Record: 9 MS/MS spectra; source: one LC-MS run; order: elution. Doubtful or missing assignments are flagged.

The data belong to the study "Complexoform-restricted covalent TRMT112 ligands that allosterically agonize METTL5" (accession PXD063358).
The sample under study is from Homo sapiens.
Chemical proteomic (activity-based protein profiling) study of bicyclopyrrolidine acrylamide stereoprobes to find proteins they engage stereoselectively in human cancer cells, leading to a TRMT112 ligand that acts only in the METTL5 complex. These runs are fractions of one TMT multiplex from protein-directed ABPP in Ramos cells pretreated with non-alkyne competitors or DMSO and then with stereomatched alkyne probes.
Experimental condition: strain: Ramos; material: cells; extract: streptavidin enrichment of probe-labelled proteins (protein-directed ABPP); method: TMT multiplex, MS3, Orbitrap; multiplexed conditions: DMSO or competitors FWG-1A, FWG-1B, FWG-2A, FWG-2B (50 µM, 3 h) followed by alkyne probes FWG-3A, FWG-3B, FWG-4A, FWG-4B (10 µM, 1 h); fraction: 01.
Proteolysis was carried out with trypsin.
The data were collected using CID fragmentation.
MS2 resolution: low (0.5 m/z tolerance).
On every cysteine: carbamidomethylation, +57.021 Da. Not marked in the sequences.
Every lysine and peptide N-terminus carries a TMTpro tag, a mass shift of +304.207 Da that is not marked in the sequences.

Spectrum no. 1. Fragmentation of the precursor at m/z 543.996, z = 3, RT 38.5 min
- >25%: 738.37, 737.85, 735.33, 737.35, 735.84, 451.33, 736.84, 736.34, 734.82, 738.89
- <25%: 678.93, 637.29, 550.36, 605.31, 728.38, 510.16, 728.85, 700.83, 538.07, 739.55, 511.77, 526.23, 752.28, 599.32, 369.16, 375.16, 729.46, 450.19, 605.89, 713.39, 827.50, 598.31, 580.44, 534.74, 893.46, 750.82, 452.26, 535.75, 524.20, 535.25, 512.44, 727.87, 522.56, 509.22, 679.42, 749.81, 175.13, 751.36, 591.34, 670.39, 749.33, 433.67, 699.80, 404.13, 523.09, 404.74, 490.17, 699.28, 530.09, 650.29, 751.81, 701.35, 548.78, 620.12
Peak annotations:
mz,ion
175.13,y1+
893.46,y7+
737.35,b1+
548.78,b4++
605.31,b5++
678.93,b6++
728.38,b7++
538.07,parent-H2O+++
Peptide candidates: {"KACQIFVR": "60%", "none of these": "40%"}

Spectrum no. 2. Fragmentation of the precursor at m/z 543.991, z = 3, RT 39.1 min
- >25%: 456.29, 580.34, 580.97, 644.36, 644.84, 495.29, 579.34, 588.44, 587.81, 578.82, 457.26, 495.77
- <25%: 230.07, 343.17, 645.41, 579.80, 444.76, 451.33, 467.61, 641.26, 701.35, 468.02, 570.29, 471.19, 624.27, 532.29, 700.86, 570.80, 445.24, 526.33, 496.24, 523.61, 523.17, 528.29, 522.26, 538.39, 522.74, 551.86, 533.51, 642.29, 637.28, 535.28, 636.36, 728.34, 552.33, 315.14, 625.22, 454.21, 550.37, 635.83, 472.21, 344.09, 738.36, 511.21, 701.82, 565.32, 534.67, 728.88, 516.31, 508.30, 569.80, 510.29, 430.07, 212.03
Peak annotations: no assignments
Peptide candidates: not identified

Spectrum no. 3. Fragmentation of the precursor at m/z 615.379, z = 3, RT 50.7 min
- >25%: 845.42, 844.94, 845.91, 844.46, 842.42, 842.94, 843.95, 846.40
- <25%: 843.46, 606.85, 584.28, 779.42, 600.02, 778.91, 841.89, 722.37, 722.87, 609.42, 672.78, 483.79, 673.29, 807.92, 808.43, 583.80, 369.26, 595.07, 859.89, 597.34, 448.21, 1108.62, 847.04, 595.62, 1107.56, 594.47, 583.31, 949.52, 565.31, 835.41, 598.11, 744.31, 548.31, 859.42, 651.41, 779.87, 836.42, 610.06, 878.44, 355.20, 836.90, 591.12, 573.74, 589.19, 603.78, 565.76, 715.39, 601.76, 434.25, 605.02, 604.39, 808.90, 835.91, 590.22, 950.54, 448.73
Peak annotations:
mz,ion
715.39,y6+
1107.56,y10+
483.79,b4++
565.31,b5++
672.78,b7++
722.37,b8++
779.42,b9++
600.02,b6-H2O++
Peptide candidates: {"KSAAYSQVLLR": "90%"}
Chemical formula: C71[13C]14H144N18[15N]4O22
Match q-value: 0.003

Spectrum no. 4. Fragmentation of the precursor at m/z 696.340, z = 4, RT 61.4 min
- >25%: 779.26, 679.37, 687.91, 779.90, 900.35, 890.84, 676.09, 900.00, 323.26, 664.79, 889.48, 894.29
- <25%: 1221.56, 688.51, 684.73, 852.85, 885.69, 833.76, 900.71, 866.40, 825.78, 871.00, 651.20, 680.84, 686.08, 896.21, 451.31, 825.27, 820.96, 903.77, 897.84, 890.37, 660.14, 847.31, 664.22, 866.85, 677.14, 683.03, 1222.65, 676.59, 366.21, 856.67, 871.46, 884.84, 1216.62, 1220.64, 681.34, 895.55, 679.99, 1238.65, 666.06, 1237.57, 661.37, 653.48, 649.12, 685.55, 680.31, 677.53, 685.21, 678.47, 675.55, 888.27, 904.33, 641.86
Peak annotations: no assignments
Peptide candidates: unassigned

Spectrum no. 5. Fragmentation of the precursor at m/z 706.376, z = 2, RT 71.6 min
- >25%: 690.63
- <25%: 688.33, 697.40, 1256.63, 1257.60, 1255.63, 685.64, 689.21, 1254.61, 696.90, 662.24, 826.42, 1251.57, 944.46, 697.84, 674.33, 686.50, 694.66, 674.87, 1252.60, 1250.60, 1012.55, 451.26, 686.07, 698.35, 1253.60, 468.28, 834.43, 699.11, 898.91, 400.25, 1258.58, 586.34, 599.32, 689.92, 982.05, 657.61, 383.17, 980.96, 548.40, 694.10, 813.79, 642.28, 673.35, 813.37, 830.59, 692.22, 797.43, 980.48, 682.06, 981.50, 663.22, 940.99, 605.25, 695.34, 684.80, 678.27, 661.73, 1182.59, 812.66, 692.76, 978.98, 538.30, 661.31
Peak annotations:
mz,ion
400.25,y4+
586.34,y5+
813.37,y7+
944.46,y8+
468.28,b1+
599.32,b2+
826.42,b4+
1012.55,b5+
383.17,y4-NH3+
697.40,parent-H2O++
Peptide candidates: {"YMVQWPGAR": "65%", "none of these": "35%"}

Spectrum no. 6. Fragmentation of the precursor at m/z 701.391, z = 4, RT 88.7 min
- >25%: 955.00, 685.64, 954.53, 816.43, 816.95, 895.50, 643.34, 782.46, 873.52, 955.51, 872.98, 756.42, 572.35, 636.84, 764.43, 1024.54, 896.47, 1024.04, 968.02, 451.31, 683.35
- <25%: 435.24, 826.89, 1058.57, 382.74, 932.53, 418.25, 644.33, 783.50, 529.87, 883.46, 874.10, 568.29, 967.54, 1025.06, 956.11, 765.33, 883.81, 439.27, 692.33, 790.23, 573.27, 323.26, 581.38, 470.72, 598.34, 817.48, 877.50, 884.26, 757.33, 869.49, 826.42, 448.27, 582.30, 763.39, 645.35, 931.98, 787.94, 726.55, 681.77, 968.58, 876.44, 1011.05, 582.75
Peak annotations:
mz,ion
451.31,y1+
692.33,y3+
1024.54,y6+
955.00,y11++
636.84,y11+++
1011.05,y12++
581.38,b2+
782.46,b4+
895.50,b5+
764.43,b4-H2O+
783.50,b4+ iso1
896.47,b5+ iso1
Peptide candidates: {"EFNSLHISNKDGCQLK": "75%", "none of these": "25%"}

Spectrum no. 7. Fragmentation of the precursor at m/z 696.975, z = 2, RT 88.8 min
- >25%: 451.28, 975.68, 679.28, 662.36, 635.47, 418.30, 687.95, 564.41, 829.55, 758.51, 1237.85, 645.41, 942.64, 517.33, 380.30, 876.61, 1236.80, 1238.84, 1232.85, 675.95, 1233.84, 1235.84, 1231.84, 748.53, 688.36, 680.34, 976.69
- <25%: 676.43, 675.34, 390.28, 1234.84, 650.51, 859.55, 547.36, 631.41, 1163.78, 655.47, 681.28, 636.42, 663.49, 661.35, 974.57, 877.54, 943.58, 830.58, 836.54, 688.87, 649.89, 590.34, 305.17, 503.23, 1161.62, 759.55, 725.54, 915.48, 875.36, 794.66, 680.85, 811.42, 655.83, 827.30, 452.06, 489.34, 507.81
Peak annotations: no assignments
Peptide candidates: not identified

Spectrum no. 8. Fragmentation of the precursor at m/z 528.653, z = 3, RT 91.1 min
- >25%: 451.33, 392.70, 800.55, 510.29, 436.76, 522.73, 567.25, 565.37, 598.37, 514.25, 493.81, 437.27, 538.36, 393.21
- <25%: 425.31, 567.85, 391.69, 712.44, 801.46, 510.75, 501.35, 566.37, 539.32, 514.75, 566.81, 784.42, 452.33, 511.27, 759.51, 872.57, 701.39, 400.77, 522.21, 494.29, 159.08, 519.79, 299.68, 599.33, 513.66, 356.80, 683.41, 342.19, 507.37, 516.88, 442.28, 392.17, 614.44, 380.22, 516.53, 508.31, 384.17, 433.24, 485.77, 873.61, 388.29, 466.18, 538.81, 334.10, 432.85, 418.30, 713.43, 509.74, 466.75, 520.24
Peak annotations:
mz,ion
451.33,y1+
598.37,y2+
784.42,y3+
392.70,y3++
442.28,y4++
485.77,y5++
418.30,b1+
614.44,b3+
701.39,b4+
800.55,b5+
400.77,b5++
493.81,b6++
567.25,b7++
522.73,parent-H2O+++
159.08,Imm-W
452.33,y1+ iso1
599.33,y2+ iso1
801.46,b5+ iso1
Peptide candidates: {"IPVSVWM[+15.9949]K": "90%"}
Chemical formula: C62[13C]14H124N12[15N]4O17S
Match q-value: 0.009

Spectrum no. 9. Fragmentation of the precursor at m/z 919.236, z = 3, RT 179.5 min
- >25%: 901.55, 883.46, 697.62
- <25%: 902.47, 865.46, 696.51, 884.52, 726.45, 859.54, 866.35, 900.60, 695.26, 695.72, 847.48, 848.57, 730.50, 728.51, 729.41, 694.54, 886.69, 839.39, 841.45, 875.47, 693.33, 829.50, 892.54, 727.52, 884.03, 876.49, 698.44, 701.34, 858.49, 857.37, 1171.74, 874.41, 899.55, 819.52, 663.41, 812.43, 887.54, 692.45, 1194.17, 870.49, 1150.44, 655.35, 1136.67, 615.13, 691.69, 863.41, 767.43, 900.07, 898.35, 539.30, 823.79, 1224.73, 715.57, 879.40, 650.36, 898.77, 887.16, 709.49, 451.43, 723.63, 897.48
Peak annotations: no assignments
Peptide candidates: unassigned